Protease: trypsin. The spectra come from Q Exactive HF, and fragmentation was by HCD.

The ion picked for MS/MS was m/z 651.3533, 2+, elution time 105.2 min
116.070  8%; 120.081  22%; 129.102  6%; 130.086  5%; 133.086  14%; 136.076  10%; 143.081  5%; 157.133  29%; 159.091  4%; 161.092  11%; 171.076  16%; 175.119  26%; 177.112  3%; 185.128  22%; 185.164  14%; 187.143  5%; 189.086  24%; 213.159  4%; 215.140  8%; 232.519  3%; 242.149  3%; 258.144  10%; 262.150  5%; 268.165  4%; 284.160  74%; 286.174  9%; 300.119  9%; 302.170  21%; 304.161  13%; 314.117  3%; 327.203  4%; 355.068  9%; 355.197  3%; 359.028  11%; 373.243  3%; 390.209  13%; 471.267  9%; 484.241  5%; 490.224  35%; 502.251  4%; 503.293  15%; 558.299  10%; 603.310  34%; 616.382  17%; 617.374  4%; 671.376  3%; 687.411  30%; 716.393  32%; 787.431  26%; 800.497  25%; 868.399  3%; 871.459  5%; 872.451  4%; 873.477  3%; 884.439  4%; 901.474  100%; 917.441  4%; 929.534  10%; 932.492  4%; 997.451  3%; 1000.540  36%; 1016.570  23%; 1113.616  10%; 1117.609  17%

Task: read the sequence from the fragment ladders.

The precursor at m/z 651.3533, charge 2+, has a neutral mass of 1300.692 Da.

From a start of water plus a proton (19.018), the y ions read from the C-terminal end:
y1 175.119: +156.101 = R
y2 304.161: +129.042 = E
y ion 490.224: +186.063 = a mass that would fit W, or A + D, or E + G
y ion 603.310: +113.086 = L/I
y ion 716.393: +113.083 = L/I
y ion 787.431: +71.038 = A
y ion 901.474: +114.043 = N
y ion 1000.540: +99.066 = V
y ion 1113.616: +113.076 = L/I
How far from the last y ion to MH+? 188.08 = a mass that would fit S + T

From the N-terminus, the b series, with one proton (1.007) as its origin:
b2 189.086: +188.079 = a mass that would fit G + M, or S + T
b3 302.170: +113.084 = L/I

From these steps alone: <gap 188.079>LVNALL<gap 186.063>ER. L stands for leucine or isoleucine, which have the same mass.

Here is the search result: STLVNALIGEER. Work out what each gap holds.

188.079 = ST (calculated 188.080)
186.063 = GE (calculated 186.064)
The whole peptide comes to 1300.699 Da, against 1300.692 measured.

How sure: 90%
Interpreted peaks: 175.119 (y1+); 304.161 (y2+); 490.224 (y4+); 603.310 (y5+); 716.393 (y6+); 787.431 (y7+); 901.474 (y8+); 1000.540 (y9+); 1113.616 (y10+); 189.086 (b2+); 302.170 (b3+); 884.439 (y8-NH3+); 171.076 (b2-H2O+); 284.160 (b3-H2O+); 161.092 (a2+); 185.164 (LV-CO internal); 187.143 (TL-CO internal); 213.159 (LV internal); 215.140 (TL internal); 327.203 (LVN internal)
Another precursor seems to contribute: ALTSEIALLQSR (2+), giving 185.128 (b2+); 262.150 (y2+); 286.174 (b3+); 390.209 (y3+); 502.251 (b5+); 503.293 (y4+); 687.411 (y6+); 800.497 (y7+); 929.534 (y8+); 1016.570 (y9+)